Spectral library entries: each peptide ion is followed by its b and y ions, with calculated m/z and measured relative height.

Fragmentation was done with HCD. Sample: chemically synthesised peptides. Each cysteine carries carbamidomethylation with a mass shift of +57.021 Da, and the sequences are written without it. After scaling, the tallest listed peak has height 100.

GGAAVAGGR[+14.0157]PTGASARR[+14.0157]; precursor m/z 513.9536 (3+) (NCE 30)
-----
115.050:1.0 (b2)
186.087:20.0 (b3)
189.135:11.0 (y1)
257.124:28.0 (b4)
356.193:8.0 (b5)
415.236:2.0 (y8 2+)
427.230:2.0 (b6)
528.805:4.0 (y10 2+)
557.315:39.0 (y11 2+)
592.834:100.0 (y12 2+)
642.368:48.0 (y13 2+)
676.363:2.0 (b16 2+)
677.887:17.0 (y14 2+)
713.405:2.0 (y15 2+)
829.464:1.0 (y8)
-----

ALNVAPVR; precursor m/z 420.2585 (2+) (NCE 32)
-----
175.119:17.0 (y1)
185.128:27.0 (b2)
299.171:18.0 (b3)
371.240:35.0 (y3)
398.240:2.0 (b4)
442.277:78.0 (y4)
541.346:37.0 (y5)
655.389:100.0 (y6)
-----

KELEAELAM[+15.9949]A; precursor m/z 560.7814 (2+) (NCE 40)
-----
237.090:100.0 (y2)
258.145:20.7 (b2)
308.127:18.3 (y3)
350.679:3.7 (b6 2+)
371.229:19.5 (b3)
500.271:14.6 (b4)
571.309:29.3 (b5)
700.351:95.1 (b6)
813.435:53.7 (b7)
884.472:28.1 (b8)
-----

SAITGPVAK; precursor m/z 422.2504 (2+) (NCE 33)
-----
147.113:6.0 (y1)
159.076:28.0 (b2)
218.150:23.0 (y2)
272.160:6.0 (b3)
317.218:2.0 (y3)
343.216:2.0 (y7 2+)
373.208:3.0 (b4)
414.271:23.0 (y4)
471.293:50.0 (y5)
572.340:100.0 (y6)
685.424:30.0 (y7)
756.461:2.0 (y8)
-----

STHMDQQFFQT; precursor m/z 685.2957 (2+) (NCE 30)
-----
120.066:7.0 (y1)
248.124:27.0 (y2)
326.146:13.0 (b3)
350.640:4.0 (b6 2+)
395.193:6.0 (y3)
414.669:15.0 (b7 2+)
457.186:14.0 (b4)
488.203:19.0 (b8 2+)
561.737:6.0 (b9 2+)
572.213:17.0 (b5)
625.767:2.0 (b10 2+)
670.320:2.0 (y5)
700.272:24.0 (b6)
828.331:83.0 (b7)
975.399:100.0 (b8)
1122.467:42.0 (b9)
1250.526:2.0 (b10)
-----

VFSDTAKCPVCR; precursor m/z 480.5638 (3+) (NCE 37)
-----
175.119:29.0 (y1)
247.144:7.0 (b2)
335.150:8.0 (y2)
410.202:7.0 (y6 2+)
434.218:5.0 (y3)
445.720:4.0 (y7 2+)
496.244:7.0 (y8 2+)
531.271:100.0 (y4)
553.758:3.0 (y9 2+)
597.274:12.0 (y10 2+)
670.808:5.0 (y11 2+)
691.301:85.0 (y5)
819.396:34.0 (y6)
890.434:19.0 (y7)
991.481:7.0 (y8)
1193.540:3.0 (y10)
-----

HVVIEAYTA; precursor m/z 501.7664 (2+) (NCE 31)
-----
191.103:69.0 (y2)
237.135:41.0 (b2)
289.668:7.0 (b5 2+)
325.187:6.0 (b6 2+)
336.203:24.0 (b3)
449.287:16.0 (b4)
457.243:16.0 (b8 2+)
578.330:32.0 (b5)
649.367:100.0 (b6)
766.398:15.0 (y7)
812.430:36.0 (b7)
-----

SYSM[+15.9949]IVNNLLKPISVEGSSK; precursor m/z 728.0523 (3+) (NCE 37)
-----
147.113:8.0 (y1)
234.145:12.0 (y2)
251.103:27.0 (b2)
321.177:6.0 (y3)
338.135:9.0 (b3)
378.198:24.0 (y4)
452.243:5.0 (y9 2+)
485.170:4.0 (b4)
507.241:18.0 (y5)
516.290:5.0 (y10 2+)
598.254:3.0 (b5)
606.309:9.0 (y6)
686.396:2.0 (y13 2+)
693.341:29.0 (y7)
743.417:9.0 (y14 2+)
792.951:13.0 (y15 2+)
806.425:7.0 (y8)
849.493:11.0 (y16 2+)
903.478:100.0 (y9)
923.011:1.0 (y17 2+)
966.527:2.0 (y18 2+)
1031.573:25.0 (y10)
1144.657:19.0 (y11)
1257.741:4.0 (y12)
1371.784:3.0 (y13)
1485.827:4.0 (y14)
-----

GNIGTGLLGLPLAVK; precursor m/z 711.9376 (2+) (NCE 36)
-----
147.113:11.0 (y1)
172.072:58.0 (b2)
246.181:13.0 (y2)
285.156:9.0 (b3)
317.218:19.0 (y3)
342.177:4.0 (b4)
430.302:4.0 (y4)
443.225:2.0 (b5)
527.355:100.0 (y5)
640.439:7.0 (y6)
697.461:34.0 (y7)
810.545:21.0 (y8)
923.629:4.0 (y9)
980.650:10.0 (y10)
1081.698:4.0 (y11)
1138.719:10.0 (y12)
-----

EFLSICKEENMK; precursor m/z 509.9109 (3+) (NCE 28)
-----
147.113:4.0 (y1)
277.118:3.0 (b2)
278.153:1.0 (y2)
389.692:3.0 (y6 2+)
392.196:2.0 (y3)
469.707:30.0 (y7 2+)
521.239:3.0 (y4)
526.249:23.0 (y8 2+)
569.765:100.0 (y9 2+)
626.307:34.0 (y10 2+)
650.281:5.0 (y5)
699.841:3.0 (y11 2+)
778.376:5.0 (y6)
938.407:6.0 (y7)
-----

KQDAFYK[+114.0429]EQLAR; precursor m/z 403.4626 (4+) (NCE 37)
-----
175.119:100.0 (y1)
186.598:3.4 (b3 2+)
246.156:78.2 (y2)
257.161:26.4 (b2)
359.240:63.2 (y3)
372.188:44.8 (b3)
429.743:4.6 (y6 2+)
443.225:51.7 (b4)
487.299:52.9 (y4)
590.293:18.4 (b5)
616.341:97.7 (y5)
753.357:8.0 (b6)
858.479:24.1 (y6)
-----

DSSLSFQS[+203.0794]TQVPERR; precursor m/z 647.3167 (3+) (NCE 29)
-----
175.119:2.0 (y1)
203.066:4.0 (b2)
290.098:6.0 (b3)
331.220:5.0 (y2)
403.182:2.0 (b4)
490.214:3.0 (b5)
588.304:4.0 (y8 2+)
652.334:10.0 (y9 2+)
725.868:33.0 (y10 2+)
769.384:53.0 (y11 2+)
825.926:13.0 (y12 2+)
869.442:100.0 (y13 2+)
-----